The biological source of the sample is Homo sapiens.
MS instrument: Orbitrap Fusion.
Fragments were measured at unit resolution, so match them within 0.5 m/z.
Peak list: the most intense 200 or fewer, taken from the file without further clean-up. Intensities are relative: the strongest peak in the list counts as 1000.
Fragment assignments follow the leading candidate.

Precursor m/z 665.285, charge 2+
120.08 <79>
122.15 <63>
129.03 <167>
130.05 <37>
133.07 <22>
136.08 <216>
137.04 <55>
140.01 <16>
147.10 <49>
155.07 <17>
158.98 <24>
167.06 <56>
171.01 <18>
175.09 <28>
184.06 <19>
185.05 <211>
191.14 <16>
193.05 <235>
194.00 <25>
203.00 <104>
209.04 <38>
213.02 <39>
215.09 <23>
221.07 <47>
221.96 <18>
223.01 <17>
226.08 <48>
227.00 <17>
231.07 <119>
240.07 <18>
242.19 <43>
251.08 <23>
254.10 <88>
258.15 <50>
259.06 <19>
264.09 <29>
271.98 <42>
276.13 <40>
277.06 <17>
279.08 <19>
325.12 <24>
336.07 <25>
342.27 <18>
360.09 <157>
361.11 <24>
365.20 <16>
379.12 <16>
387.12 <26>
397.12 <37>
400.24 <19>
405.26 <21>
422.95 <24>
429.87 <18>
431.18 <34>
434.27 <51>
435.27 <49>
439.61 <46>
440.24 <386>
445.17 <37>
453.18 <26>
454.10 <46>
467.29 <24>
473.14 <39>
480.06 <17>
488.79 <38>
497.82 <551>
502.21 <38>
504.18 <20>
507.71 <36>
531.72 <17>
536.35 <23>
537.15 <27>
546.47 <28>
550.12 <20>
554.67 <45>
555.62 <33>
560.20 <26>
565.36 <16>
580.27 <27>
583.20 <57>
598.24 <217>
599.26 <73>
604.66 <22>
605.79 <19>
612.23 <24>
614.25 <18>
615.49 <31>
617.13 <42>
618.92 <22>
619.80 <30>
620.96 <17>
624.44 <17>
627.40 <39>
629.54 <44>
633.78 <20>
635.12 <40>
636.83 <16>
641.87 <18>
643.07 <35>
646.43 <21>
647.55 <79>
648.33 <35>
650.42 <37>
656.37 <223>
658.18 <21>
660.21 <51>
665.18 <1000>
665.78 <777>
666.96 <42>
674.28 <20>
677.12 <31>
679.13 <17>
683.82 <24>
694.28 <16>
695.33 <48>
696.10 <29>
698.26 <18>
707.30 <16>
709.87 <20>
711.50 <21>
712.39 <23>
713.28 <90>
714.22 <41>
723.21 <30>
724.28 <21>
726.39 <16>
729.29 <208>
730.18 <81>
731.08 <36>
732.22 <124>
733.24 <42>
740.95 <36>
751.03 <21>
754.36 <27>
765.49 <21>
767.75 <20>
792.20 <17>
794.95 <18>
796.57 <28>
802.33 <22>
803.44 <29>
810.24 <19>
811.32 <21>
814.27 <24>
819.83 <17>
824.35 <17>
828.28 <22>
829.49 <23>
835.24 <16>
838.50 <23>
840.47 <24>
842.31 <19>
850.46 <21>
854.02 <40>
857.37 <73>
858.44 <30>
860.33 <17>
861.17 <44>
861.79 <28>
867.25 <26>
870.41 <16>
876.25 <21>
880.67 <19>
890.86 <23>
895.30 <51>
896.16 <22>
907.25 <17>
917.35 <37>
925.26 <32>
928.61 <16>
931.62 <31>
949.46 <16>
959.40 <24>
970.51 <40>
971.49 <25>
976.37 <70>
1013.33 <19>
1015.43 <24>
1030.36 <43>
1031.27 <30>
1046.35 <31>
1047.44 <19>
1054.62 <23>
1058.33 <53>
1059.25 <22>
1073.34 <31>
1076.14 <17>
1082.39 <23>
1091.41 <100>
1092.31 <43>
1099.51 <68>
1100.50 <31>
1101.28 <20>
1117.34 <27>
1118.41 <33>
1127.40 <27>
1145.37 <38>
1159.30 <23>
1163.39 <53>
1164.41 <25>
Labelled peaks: 185.05 = y1 +R[Label:13C(6)15N(4)]; 598.24 = y4 +YYS; 713.28 = y5 +D; 440.24 = y6^2+ +R[Label:13C(6)15N(4)]; 497.82 = y7^2+ +D; 221.07 = b2 +GY; 336.07 = b3 +D; 617.13 = b5 +DR[Label:13C(6)15N(4)]; 732.22 = b6 +D; 895.30 = b7 +Y; 1058.33 = b8 +Y; 1145.37 = b9 +S; 167.06 = y1-H2O; 254.10 = y2-H2O; 695.33 = y5-H2O; 976.37 = y7-H2O; 1091.41 = y8-H2O; 203.00 = b2-H2O; 193.05 = a2; 656.37 = precursor-H2O^2+; 136.08 = immonium Y; 733.24 = b6 isotope; 896.16 = b7 isotope; 1059.25 = b8 isotope; 1092.31 = y8-H2O isotope
Best candidate: GYDDR[Label:13C(6)15N(4)]DYYSR[Label:13C(6)15N(4)], confident
Mods: a heavy SILAC label on R5 and a heavy SILAC label on R10
Protein: Transformer-2 protein homolog beta (TRA2B, P62995)
Location: 229-238
Species: Homo sapiens
Measured neutral mass: 1328.555 Da
Order not shown by the fragments: G1-Y2